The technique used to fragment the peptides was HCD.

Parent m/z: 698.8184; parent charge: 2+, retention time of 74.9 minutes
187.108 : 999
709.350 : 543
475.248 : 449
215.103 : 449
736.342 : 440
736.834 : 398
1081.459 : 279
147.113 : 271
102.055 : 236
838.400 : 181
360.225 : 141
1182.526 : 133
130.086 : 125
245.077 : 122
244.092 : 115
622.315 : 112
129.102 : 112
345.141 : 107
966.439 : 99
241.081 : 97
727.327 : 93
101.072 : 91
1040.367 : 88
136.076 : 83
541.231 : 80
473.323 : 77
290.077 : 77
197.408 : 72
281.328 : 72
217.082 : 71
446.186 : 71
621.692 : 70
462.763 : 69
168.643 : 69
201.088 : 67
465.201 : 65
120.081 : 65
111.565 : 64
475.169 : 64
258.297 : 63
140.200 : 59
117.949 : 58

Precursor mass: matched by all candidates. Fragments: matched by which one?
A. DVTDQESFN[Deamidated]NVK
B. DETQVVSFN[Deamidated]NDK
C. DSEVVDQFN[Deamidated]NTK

Select A (DVTDQESFN[Deamidated]NVK).

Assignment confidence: fairly confident, 95%
Assigned peaks:
| m/z | ion |
|---|---|
| 147.113 | y1 |
| 360.225 | y3 |
| 475.248 | y4 |
| 622.315 | y5 |
| 709.350 | y6 |
| 838.400 | y7 |
| 966.439 | y8 |
| 1081.459 | y9 |
| 1182.526 | y10 |
| 215.103 | b2 |
| 129.102 | y1-H2O |
| 130.086 | y1-NH3 |
| 541.231 | b5-H2O |
| 187.108 | a2 |
| 217.082 | internal TD |
| 244.092 | internal DQ |
| 345.141 | internal TDQ |
| 101.072 | Q immonium |
| 102.055 | E immonium |
| 120.081 | F immonium |